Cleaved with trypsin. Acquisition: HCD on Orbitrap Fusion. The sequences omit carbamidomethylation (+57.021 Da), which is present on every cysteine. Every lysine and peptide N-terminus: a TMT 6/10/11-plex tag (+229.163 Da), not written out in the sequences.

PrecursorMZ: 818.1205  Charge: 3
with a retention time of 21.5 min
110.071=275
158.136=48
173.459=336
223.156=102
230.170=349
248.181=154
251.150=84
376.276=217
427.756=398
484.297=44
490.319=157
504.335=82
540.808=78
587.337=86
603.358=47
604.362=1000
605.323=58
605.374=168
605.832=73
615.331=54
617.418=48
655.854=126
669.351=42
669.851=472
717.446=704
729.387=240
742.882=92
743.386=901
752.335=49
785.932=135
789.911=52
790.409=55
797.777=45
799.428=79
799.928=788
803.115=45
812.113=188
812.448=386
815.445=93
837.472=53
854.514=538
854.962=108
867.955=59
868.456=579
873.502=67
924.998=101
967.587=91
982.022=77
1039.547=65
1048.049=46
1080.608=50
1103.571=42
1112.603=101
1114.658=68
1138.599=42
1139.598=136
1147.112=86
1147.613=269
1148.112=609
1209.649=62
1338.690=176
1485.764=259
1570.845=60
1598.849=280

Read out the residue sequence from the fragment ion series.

Taking the precursor at m/z 818.1205 with its charge of 3+, we get a neutral mass of 2451.340 Da.

y ions: C-terminus first, starting mass water plus a proton (19.018):
y1 376.276: +357.258 = K(+229.16)
y2 490.319: +114.043 = N
y3 604.362: +114.043 = N
y4 717.446: +113.084 = L/I
y6 967.587: +250.141 = perhaps H + L/I (order unknown)
y7 1114.658: +147.071 = F
Last y -> MH+ (whole peptide): 1337.69 = residues left unassigned

b ladder, starting at 1.007 for a proton, read from the N-terminus:
b? 1080.608: +1079.601 = residues left unassigned
b? 1209.649: +129.041 = E
b? 1338.690: +129.041 = E
b? 1485.764: +147.074 = F
b? 1598.849: +113.085 = L/I

Joining the ladders at b 1598.849 and y 717.446: 137.06 = H

What the steps support is <gap 1079.601>EEFLHLNNK; they leave the rest open. L stands for leucine or isoleucine, which have the same mass.

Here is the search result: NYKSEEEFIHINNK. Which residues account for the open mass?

Gap 1079.601 -> (tmt)-NYK(tmt)SE (1079.602)
Calculated mass 2451.337 Da; observed 2451.340 Da.

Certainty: 99%
What each peak is: [(110.071, "imm. H"), (223.156, "IH-CO internal"), (230.170, "whole tag"), (251.150, "IH internal"), (376.276, "y1"), (427.756, "y5++"), (484.297, "y6++"), (490.319, "y2"), (540.808, "b5++"), (587.337, "y3-NH3"), (604.362, "y3"), (669.851, "b7++"), (717.446, "y4"), (742.882, "y10-NH3++"), (743.386, "b8++"), (799.928, "b9++"), (812.113, "precursor-H2O+++"), (812.448, "precursor-NH3+++"), (837.472, "y5-NH3"), (868.456, "b10++"), (924.998, "b11++"), (967.587, "y6"), (982.022, "b12++"), (1080.608, "b5"), (1114.658, "y7"), (1209.649, "b6"), (1338.690, "b7"), (1485.764, "b8"), (1570.845, "a9"), (1598.849, "b9")]